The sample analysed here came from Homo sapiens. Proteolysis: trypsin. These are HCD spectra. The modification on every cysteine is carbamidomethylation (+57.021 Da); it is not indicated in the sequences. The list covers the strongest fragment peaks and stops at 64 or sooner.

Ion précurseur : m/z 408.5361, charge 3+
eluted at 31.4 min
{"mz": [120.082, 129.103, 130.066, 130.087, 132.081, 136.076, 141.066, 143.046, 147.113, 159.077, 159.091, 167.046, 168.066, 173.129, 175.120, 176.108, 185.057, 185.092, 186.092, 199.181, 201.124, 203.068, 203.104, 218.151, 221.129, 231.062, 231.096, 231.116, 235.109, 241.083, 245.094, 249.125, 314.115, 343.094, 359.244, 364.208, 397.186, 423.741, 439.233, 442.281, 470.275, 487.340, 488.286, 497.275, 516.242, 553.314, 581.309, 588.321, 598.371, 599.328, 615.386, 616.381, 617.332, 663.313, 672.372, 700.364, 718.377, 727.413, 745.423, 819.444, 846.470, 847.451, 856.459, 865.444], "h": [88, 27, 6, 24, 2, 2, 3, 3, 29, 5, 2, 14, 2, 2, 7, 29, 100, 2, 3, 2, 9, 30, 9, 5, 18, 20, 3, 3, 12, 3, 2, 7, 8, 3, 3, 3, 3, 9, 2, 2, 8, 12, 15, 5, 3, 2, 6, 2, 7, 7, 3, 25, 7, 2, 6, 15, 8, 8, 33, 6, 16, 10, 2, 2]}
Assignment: DDFTEERLAK
Chance of being right: 99%
Close rivals: n/a
Molecular formula: C52H82N14O20; Intensity explained: 54%; Bond coverage: 7 of 9; Protein: Succinate dehydrogenase [ubiquinone] iron-sulfur subunit, mitochondrial (SDHB, P21912); Protein positions: 224-233; Taxon: Homo sapiens; Neutral mass: 1222.586 Da
Fragment ions: immonium F 120.082 | y6+ 745.423 | a2+ 203.068 | y1+ 147.113 | y1-H2O+ 129.103 | y5+ 616.381 | y1-NH3+ 130.087 | b2+ 231.062 | int. FT-CO 221.129 | y7+ 846.470 | y4+ 487.340 | y7++ 423.741 | y2-NH3+ 201.124 | int. ERLA 470.275 | y6-H2O+ 727.413 | int. FT 249.125 | y5-H2O+ 598.371 | y2+ 218.151 | y8++ 497.275 | int. FT-H2O 231.116 | y6-H2O++ 364.208 | int. TEER 516.242